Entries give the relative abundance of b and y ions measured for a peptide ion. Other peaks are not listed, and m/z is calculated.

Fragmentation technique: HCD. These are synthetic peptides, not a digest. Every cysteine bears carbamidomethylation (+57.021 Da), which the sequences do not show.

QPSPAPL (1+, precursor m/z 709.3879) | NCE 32
226.119 7 b2
229.155 100 y2
300.192 7 y3
313.151 5 b3
397.245 13 y4
481.241 6 b5
484.277 7 y5
578.293 4 b6
581.329 5 y6

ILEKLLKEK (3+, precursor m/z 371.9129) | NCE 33
147.113 38 y1
227.175 13 b2
276.155 47 y2
315.713 1 y5²⁺
379.760 28 y6²⁺
404.250 63 y3
444.282 14 y7²⁺
484.313 61 b4
500.824 33 y8²⁺
517.334 67 y4
597.397 10 b5
630.419 100 y5
758.513 68 y6
887.556 25 y7

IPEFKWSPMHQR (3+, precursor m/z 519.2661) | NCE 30
175.119 6 y1
211.144 6 b2
220.622 4 y3²⁺
303.178 9 y2
334.668 21 y5²⁺
340.187 4 b3
378.185 6 y6²⁺
440.236 21 y3
471.224 6 y7²⁺
487.255 6 b4
535.272 15 y8²⁺
571.277 9 y4
608.806 43 y9²⁺
668.330 40 y5
673.327 30 y10²⁺
721.854 100 y11²⁺
755.362 32 y6
941.441 38 y7
1069.536 4 y8

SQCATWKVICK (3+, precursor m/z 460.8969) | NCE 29
147.113 32 y1
216.098 46 b2
307.143 67 y2
324.199 3 y5²⁺
376.129 3 b3
417.239 11 y6²⁺
420.228 33 y3
467.763 20 y7²⁺
503.281 33 y8²⁺
519.296 44 y4
583.296 100 y9²⁺
647.391 32 y5
833.470 24 y6
934.518 27 y7
1005.555 4 y8

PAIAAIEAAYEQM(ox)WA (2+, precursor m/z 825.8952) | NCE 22
169.097 6 b2
276.134 100 y2
282.181 6 b3
353.218 27 b4
423.170 51 y3
424.255 29 b5
537.340 37 b6
551.228 20 y4
666.382 37 b7
680.271 13 y5
737.419 40 b8
808.456 56 b9
843.334 21 y6
914.371 13 y7
971.520 39 b10
985.408 11 y8
1100.562 30 b11
1114.451 13 y9
1227.535 4 y10
1228.621 31 b12
1298.572 6 y11
1375.656 71 b13

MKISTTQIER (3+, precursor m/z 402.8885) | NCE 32
175.119 67 y1
209.126 3 y3²⁺
260.143 13 b2
273.156 1 y4²⁺
281.157 1 b5²⁺
304.162 52 y2
373.227 11 b3
417.246 100 y3
460.259 4 b4
538.309 1 y9²⁺
545.304 55 y4
561.307 4 b5
646.352 11 y5
662.354 2 b6
747.400 4 y6
790.413 2 b7
834.432 10 y7
947.516 2 y8

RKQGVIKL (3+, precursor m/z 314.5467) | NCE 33
132.102 57 y1
143.105 9 b2²⁺
207.135 12 b3²⁺
235.645 6 b4²⁺
260.197 100 y2
285.203 65 b2
373.281 17 y3
413.262 9 b3
470.283 36 b4
569.352 64 b5
682.436 22 b6

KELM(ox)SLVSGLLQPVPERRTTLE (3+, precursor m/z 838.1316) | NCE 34
148.060 27 y1
258.145 27 b2
371.229 31 b3
388.225 27 y6²⁺
481.255 4 b9²⁺
501.272 4 y8²⁺
518.264 4 b4
599.333 16 y10²⁺
605.296 4 b5
619.341 4 y5
663.362 7 y11²⁺
718.380 7 b6
719.904 7 y12²⁺
775.442 16 y6
776.446 9 y13²⁺
804.957 29 y14²⁺
817.449 27 b7
848.473 100 y15²⁺
898.007 96 y16²⁺
954.549 47 y17²⁺
961.502 9 b9
998.065 98 y18²⁺
1001.537 7 y8
1025.578 4 b18²⁺
1071.583 22 y19²⁺
1074.586 11 b10
1192.646 22 y21²⁺
1197.659 9 y10

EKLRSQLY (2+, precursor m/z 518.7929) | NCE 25
182.081 51 y1
258.145 4 b2
295.165 33 y2
371.229 8 b3
371.714 8 b6²⁺
428.256 100 b7²⁺
454.272 26 y7²⁺
527.330 7 b4
614.362 2 b5
666.357 14 y5
742.421 21 b6
779.441 43 y6
855.505 20 b7

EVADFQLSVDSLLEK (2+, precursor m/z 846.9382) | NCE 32
147.113 23 y1
229.118 50 b2
300.155 13 b3
389.239 25 y3
415.182 17 b4
502.324 13 y4
562.251 9 b5
589.356 25 y5
690.309 9 b6
704.383 32 y6
803.451 25 y7
890.483 100 y8
1003.567 77 y9
1131.626 31 y10
1278.694 21 y11
1393.721 22 y12
1464.758 19 y13

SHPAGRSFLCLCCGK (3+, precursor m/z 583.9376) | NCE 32
147.113 2 y1
204.134 3 y2
225.098 40 b2
364.165 6 y3
524.196 4 y4
637.280 2 y5
679.312 2 y11²⁺
714.831 4 y12²⁺
763.357 100 y13²⁺
797.310 3 y6
1144.495 1 y9

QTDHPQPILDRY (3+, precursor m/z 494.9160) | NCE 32
182.081 2 y1
230.114 2 b2
283.650 1 y4²⁺
338.182 21 y2
388.719 13 y6²⁺
453.209 19 y3
482.199 4 b4
501.274 4 y8²⁺
566.293 93 y4
569.804 3 y9²⁺
579.252 28 b5
627.317 1 y10²⁺
677.841 6 y11²⁺
679.377 20 y5
707.311 4 b6
776.430 100 y6
904.489 3 y7
1001.541 15 y8